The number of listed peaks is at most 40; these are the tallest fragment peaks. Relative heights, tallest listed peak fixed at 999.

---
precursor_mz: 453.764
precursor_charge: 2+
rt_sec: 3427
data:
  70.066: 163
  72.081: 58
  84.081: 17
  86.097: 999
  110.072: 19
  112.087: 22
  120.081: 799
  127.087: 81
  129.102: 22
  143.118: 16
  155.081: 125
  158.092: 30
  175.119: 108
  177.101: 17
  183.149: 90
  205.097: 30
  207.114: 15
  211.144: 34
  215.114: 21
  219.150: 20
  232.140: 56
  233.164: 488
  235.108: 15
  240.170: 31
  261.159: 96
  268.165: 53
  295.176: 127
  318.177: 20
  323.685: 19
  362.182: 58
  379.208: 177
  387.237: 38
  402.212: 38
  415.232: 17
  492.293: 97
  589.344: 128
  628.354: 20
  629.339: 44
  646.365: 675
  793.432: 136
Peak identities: imm P 70.066 | imm L/I 86.097 | imm R-NH3 112.087 | imm F 120.081 | int. GP-CO 127.087 | int. GP 155.081 | y1-NH3 158.092 | y1 175.119 | int. FG-CO 177.101 | int. PI-CO 183.149 | int. FG 205.097 | int. PI 211.144 | y2-NH3 215.114 | y2 232.140 | a2 233.164 | b2 261.159 | int. GPI 268.165 | y5²⁺ 295.176 | b3 318.177 | y6²⁺ 323.685 | y3-NH3 362.182 | y3 379.208 | a4 387.237 | b4 415.232 | y4 492.293 | y5 589.344 | y6-NH3 629.339 | y6 646.365 | y7 793.432
Best hit: LFGPIFGR
Probability: 99%
Elemental formula: C45H67N11O9
Monoisotopic mass: 905.5123 Da
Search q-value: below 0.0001
Protein: Plastid lipid-associated protein/fibrillin conserved domain-containing protein (PTTT1_LOCUS33676, A0A8J9T7L4)
Location: 118-125
Neutral mass: 905.513 Da
Residues the ladder does not order: none

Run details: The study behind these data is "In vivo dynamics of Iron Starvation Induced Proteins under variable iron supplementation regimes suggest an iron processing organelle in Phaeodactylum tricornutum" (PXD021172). The sample was obtained from Phaeodactylum tricornutum. Experimental condition: material: cells. The sample was digested using trypsin. Source instrument: Q Exactive Plus.